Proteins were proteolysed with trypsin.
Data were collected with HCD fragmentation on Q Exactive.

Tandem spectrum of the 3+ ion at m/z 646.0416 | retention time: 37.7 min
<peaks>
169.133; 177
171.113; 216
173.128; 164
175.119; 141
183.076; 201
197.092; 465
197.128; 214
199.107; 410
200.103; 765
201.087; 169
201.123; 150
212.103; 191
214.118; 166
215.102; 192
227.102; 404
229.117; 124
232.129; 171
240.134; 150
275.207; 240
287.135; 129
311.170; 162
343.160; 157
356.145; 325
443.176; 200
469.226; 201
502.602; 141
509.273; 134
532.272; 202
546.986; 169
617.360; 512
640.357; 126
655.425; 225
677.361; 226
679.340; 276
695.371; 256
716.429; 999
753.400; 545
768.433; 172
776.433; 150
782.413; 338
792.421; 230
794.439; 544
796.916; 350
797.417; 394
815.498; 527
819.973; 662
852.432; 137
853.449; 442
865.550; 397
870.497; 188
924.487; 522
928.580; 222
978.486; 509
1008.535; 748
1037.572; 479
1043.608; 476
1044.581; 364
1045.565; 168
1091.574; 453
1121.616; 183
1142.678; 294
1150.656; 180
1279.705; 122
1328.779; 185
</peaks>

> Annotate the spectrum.
169.133 (a2), 197.128 (b2), 275.207 (y2), 311.170 (internal PNV), 343.160 (internal NVE), 509.273 (b5), 546.986 (y15(3+)), 617.360 (y5), 677.361 (b7-18), 695.371 (b7), 716.429 (y6), 776.433 (b8-18), 794.439 (b8), 815.498 (y7), 819.973 (y15(2+)), 870.497 (y16(2+)), 928.580 (y8), 1008.535 (b10), 1043.608 (y9), 1121.616 (b11), 1142.678 (y10), 1328.779 (y12)

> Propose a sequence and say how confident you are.
VPTPNVSVVDLVVNVEKK (prob. 0.98)
Probably mixed in: AQLGEIFELDR (2+, m/z 645.84): 175.119 (y1), 200.103 (b2), 532.272 (y4), 679.340 (y5), 792.421 (y6), 978.486 (y8), 1091.574 (y9)